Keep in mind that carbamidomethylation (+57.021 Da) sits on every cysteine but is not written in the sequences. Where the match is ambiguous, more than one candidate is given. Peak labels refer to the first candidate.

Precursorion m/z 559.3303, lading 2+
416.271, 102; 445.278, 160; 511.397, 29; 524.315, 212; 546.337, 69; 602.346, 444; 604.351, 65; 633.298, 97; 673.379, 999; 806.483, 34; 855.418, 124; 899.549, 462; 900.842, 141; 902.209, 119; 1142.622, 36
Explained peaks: {"y6": 673.379, "y5": 602.346, "b4": 445.278}
Peptide candidates:
  LLAFAEARAR - possible
Observed mass: 1116.646 Da

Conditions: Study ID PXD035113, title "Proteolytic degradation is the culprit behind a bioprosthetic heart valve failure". The sample under study is from Homo sapiens. For digestion, trypsin was used. Spectrometer: maXis.